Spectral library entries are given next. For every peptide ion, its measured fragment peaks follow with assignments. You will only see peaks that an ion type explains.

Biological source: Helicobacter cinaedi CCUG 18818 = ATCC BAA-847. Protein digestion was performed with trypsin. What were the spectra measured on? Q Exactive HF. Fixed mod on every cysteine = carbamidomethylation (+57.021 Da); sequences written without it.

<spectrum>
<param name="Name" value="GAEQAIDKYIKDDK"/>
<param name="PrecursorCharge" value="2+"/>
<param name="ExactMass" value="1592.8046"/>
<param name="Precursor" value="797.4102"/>
<mz>262.140 1024.528 129.102 258.109 505.262 377.166 1208.652 457.204 909.503 1137.620 781.403 147.113 129.066 1089.563 976.485 240.098 660.346 788.399 520.275 724.365 101.071 763.395 311.135 788.889 440.177 733.377 618.347 102.055 487.246 130.086 329.146 1332.676 666.847 386.165 570.290 244.130 958.460 659.848 1006.518 1319.679 813.407 724.855 200.102 368.157 359.158 768.890</mz>
<ab>100 83 78 77 75 72 61 55 55 49 45 44 42 41 37 35 33 32 29 28 25 24 23 21 21 20 20 20 18 18 18 18 17 17 17 16 15 15 14 14 14 13 13 12 12 12</ab>
<ion>"y2" "y8" "y1-H2O" "b3" "y4" "y3" "y10" "b5" "y7" "y9" "y6" "y1" "b2" "b10" "b9" "b3-H2O" "y11-NH3²⁺" "prec-H2O²⁺" "IDKY internal" "b13²⁺" "a2" "y6-H2O" "AEQ-H2O internal" "prec-NH3²⁺" "b5-NH3" "y12²⁺" "y5" "immonium E" "y4-H2O" "y1-NH3" "AEQ internal" "b12" "b12²⁺" "b4" "b6" "y2-H2O" "b9-H2O" "y11-H2O²⁺" "y8-H2O" "y11-NH3" "b8" "y12-NH3²⁺" "QA internal" "b4-H2O" "y3-H2O" "y13²⁺"</ion>
</spectrum>
Estimated confidence: 0.99

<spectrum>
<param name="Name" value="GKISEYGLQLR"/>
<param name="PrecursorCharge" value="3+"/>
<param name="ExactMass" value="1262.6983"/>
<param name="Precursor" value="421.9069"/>
<mz>136.076 416.261 586.367 175.119 529.345 288.203 399.235 515.282 186.124 143.118 281.197 735.366 158.093 749.433 299.208 271.177 398.254 569.339 497.269 171.113 102.056 101.071 299.170 717.350</mz>
<ab>100 87 80 37 32 30 22 18 17 16 13 12 12 11 8 7 7 7 6 6 5 5 5 5</ab>
<ion>"immonium Y" "y3" "y5" "y1" "y4" "y2" "y3-NH3" "b5" "b2" "GL-CO internal" "b3-H2O" "b7" "y1-NH3" "y6" "b3" "y2-NH3" "y3-H2O" "y5-NH3" "b5-H2O" "GL internal" "immonium E" "immonium Q" "GLQ internal" "b7-H2O"</ion>
</spectrum>
Estimated confidence: 0.99

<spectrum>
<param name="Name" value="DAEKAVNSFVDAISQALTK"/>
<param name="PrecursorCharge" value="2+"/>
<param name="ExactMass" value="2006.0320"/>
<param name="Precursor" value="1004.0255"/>
<mz>129.102 515.246 647.371 1393.723 614.313 1279.689 497.234 946.524 248.160 1492.795 240.134 1192.651 1563.838 187.072 316.114 1045.600 831.500 846.469 444.210 432.286 361.243 147.113 287.135 760.454 159.077 216.098 258.145 120.082 995.510 487.249 560.342 962.454 426.200 1247.596 1176.555 400.220 329.182</mz>
<ab>100 83 60 56 43 41 39 39 34 34 33 31 29 28 28 28 25 24 24 23 20 20 19 17 16 16 15 15 13 13 11 10 10 10 9 9 9</ab>
<ion>"y1-H2O" "b5" "y6" "y13" "b6" "y12" "b5-H2O" "y9" "y2" "y14" "EK-H2O internal" "y11" "y15" "b2" "b3" "y10" "y8" "y16²⁺" "b4" "y4" "y3" "y1" "SQA internal" "y7" "a2" "SQ internal" "EK internal" "immonium F" "prec-NH3²⁺" "a5" "y5" "b9" "b4-H2O" "b12" "b11" "AEKA internal" "AEK internal"</ion>
</spectrum>
Estimated confidence: 0.99